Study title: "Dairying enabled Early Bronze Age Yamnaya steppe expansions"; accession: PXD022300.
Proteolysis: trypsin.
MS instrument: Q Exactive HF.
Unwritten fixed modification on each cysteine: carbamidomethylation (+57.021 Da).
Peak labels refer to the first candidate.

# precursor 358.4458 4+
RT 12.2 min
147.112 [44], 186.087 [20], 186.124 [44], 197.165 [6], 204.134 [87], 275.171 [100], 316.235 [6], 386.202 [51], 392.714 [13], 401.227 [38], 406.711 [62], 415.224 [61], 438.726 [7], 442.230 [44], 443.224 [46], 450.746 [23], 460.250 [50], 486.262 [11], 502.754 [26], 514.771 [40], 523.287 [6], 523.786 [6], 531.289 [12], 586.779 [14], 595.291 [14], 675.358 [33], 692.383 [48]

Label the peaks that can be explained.
147.112 y1; 204.134 y2; 275.171 y3; 460.250 y5; 531.289 y6; 438.726 y9^2+; 502.754 y11^2+; 595.291 y13^2+; 692.383 b7; 415.224 b8^2+; 450.746 b9^2+; 486.262 b10^2+; 514.771 b11^2+; 386.202 b12^3+; 186.124 y2-H2O; 443.224 y5-NH3; 586.779 y13-NH3^2+; 675.358 b7-NH3; 406.711 b8-NH3^2+; 442.230 b9-NH3^2+; 186.087 internal GQ

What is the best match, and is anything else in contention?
{"KLGQGAHHAAGQAGK": "99%"}

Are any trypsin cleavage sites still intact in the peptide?
Yes, 1: after K1.

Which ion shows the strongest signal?
m/z 275.171 is identified as y3, representing the last 3 residues (AGK), charge 1+.

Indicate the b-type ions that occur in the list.
b7, b8, b9, b10, b11 and b12.

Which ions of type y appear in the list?
y1, y2, y3, y5, y6, y9, y11 and y13.